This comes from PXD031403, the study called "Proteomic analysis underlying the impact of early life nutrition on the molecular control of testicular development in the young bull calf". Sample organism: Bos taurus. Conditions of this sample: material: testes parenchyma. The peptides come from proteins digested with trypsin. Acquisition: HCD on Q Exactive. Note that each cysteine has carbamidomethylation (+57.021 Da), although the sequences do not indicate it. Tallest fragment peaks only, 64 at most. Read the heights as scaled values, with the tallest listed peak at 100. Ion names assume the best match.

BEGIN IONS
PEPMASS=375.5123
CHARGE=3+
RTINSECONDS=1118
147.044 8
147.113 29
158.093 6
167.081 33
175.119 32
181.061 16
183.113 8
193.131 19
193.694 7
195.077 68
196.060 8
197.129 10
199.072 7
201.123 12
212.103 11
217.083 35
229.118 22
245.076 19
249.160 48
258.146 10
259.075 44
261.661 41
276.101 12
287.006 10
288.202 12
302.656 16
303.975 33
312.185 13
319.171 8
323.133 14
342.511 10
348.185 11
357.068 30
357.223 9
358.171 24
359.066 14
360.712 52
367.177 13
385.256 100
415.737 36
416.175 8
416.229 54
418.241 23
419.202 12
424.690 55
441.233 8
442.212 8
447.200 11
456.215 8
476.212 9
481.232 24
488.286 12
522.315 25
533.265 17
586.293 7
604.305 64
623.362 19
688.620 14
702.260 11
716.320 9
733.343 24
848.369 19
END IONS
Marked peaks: 147.113 = y1, 249.160 = a2, 302.656 = y5++, 358.171 = y6-H2O++, 367.177 = y6++, 416.175 = y7-NH3++, 418.241 = y3, 424.690 = y7++, 481.232 = y8++, 533.265 = y4, 586.293 = y5-H2O, 604.305 = y5, 716.320 = y6-NH3, 733.343 = y6, 848.369 = y7
Plausible peptides:
1. YLDEADRDK [99%]
Modifications: none | Precursor error: +0.4 ppm | Explained intensity: 28% | Cleavages seen: 7 of 8 | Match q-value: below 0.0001 | Source protein: High mobility group protein 20A (HMG20A, Q0VCL5) | Protein's organism: Bos taurus | Precursor neutral mass: 1123.515 Da | Residues whose order the peaks leave open: R7-D8